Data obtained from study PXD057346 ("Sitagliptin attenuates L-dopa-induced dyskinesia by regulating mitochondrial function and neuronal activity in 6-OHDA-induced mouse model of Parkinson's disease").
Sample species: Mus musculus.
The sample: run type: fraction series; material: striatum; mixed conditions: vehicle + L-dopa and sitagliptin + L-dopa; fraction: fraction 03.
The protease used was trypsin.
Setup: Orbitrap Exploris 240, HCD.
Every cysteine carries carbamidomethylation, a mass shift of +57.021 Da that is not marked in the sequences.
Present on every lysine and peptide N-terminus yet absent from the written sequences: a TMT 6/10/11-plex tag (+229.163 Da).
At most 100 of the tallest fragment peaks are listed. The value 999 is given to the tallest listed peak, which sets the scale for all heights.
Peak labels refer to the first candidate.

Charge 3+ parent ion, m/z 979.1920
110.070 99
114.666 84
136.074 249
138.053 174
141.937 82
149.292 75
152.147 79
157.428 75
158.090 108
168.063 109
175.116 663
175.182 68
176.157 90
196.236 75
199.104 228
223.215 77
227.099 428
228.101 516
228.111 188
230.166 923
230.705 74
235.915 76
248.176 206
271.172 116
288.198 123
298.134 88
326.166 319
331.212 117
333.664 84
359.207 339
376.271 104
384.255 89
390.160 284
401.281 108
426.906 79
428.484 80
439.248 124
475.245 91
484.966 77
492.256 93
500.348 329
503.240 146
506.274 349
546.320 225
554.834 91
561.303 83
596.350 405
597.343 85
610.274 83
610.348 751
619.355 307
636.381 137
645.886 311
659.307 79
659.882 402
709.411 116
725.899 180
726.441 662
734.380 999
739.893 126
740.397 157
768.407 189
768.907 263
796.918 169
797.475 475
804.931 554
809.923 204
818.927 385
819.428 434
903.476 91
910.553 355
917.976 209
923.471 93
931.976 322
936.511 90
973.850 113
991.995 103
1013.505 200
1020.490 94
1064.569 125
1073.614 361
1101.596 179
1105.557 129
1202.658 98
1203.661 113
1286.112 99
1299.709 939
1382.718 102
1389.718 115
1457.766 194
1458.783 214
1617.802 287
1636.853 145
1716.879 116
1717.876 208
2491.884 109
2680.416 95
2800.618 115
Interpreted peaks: b4 (734.380) | y11 (1299.709) | tag ion (230.166) | b6^2+ (610.348) | y1 (175.116) | y6 (726.441) | y7 (797.475) | b10^2+ isotope (819.428) | PE internal (227.099) | b7^2+ (659.882) | b10^2+ (818.927) | y9 (1073.614) | y8 (910.553) | b2 (506.274) | b1 (359.207) | y4 (500.348) | b12^2+ (931.976) | PEV internal (326.166) | b3 (619.355) | y14 (1617.802) | PEY internal (390.160) | b9^2+ isotope (768.907) | Y immonium (136.074) | TP internal (199.104) | b5^2+ (546.320) | y15 isotope (1717.876) | b10-H2O^2+ (809.923) | b13^2+ (1013.505) | y13 (1457.766) | b9^2+ (768.407) | y17^2+ (1101.596) | b8^2+ isotope (740.397) | PEYI internal (503.240) | b10 (1636.853) | b15^2+ (1105.557) | b8^2+ (739.893) | PEVI internal (439.248) | y2 (288.198) | a1 (331.212) | y2-NH3 (271.172) | y6-NH3 (709.411) | y15 (1716.879) | y10 isotope (1203.661) | y1-NH3 (158.090) | y3 (401.281) | y10 (1202.658) | b12-NH3^2+ (923.471) | y3-NH3 (384.255) | APE internal (298.134)
Candidate sequences:
1) EFLDKQVCGTPEYIAPEVILR | 99%
Formula: C128[13C]8H217N29[15N]2O38S
Calculated mass: 2934.5931 Da
Intensity explained: 69%
Bonds covered: 19 of 20
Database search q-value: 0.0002